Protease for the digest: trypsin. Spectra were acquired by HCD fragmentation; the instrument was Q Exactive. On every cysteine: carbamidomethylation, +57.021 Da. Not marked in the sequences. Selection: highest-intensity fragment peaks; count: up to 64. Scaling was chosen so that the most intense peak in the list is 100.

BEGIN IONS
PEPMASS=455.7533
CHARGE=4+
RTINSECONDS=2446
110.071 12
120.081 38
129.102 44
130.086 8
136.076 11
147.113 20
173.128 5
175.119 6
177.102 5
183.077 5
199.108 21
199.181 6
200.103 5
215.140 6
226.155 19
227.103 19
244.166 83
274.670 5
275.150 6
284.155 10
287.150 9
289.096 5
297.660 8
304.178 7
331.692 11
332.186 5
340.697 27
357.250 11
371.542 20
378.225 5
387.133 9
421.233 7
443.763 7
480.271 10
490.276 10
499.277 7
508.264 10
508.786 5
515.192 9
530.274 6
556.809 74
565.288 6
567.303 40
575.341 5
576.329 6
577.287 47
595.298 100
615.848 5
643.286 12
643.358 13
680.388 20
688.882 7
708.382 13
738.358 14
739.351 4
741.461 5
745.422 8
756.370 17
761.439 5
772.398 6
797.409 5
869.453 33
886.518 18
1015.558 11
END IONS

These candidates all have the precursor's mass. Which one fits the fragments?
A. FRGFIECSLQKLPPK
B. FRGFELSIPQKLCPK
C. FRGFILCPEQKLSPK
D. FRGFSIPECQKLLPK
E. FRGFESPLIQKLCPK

FRGFSIPECQKLLPK, candidate D. b and y ions matched to peaks: 4 for A, 4 for B, 4 for C, 12 for D and 6 for E.

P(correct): 99%
Ions assigned:
* 120.081 = immonium F
* 129.102 = y(1)-H2O+
* 130.086 = y(1)-NH3+
* 147.113 = y(1)+
* 199.108 = int PE-CO
* 226.155 = y(2)-H2O+
* 227.103 = int PE
* 244.166 = y(2)+
* 287.150 = b(2)-NH3+
* 289.096 = int CQ
* 304.178 = b(2)+
* 357.250 = y(3)+
* 371.542 = y(9)+++
* 387.133 = int PEC
* 443.763 = y(7)++
* 480.271 = a(4)+
* 499.277 = y(8)-H2O++
* 508.264 = b(4)+
* 515.192 = int PECQ
* 530.274 = int CQKL
* 556.809 = y(9)++
* 567.303 = a(5)+
* 577.287 = b(5)-H2O+
* 595.298 = b(5)+
* 643.286 = int PECQK
* 680.388 = a(6)+
* 708.382 = b(6)+
* 756.370 = int PECQKL
* 886.518 = y(7)+
* 1015.558 = y(8)+